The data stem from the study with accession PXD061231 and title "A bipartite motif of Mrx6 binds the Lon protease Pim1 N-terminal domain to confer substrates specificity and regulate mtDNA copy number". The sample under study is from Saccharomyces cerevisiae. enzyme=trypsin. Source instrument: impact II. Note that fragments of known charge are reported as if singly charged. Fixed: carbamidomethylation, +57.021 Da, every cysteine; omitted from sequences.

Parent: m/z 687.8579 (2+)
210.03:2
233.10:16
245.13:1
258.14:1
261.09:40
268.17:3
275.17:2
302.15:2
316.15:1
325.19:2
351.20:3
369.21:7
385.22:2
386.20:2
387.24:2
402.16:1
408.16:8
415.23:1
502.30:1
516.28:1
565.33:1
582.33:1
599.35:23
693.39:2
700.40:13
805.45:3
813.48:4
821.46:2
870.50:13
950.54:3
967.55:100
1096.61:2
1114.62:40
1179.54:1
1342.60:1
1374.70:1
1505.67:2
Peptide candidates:
* MEFPGLTPVQQK - 99%
Molecular formula: C62H99N15O18S; Theoretical neutral mass: 1373.7013 Da; Precursor error: -0.1 ppm; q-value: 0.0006; Protein match: ATP-dependent RNA helicase MSS116, mitochondrial (MSS116, P15424); Location: 124-135; Taxon: Saccharomyces cerevisiae; Precursor neutral mass: 1373.701 Da; Order taken from the database: M1-E2, V9-Q10, Q11-K12
Peak assignments: 275.17 -> y2, 502.30 -> y4, 599.35 -> y5, 700.40 -> y6, 813.48 -> y7, 870.50 -> y8, 967.55 -> y9, 1114.62 -> y10, 261.09 -> b2, 408.16 -> b3, 258.14 -> y2-NH3, 385.22 -> y3-H2O, 386.20 -> y3-NH3, 1096.61 -> y10-H2O, 233.10 -> a2, 1374.70 -> prec, 268.17 -> int PGL, 302.15 -> int FPG, 325.19 -> int PVQ, 369.21 -> int PGLT, 415.23 -> int FPGL, 565.33 -> int PGLTPV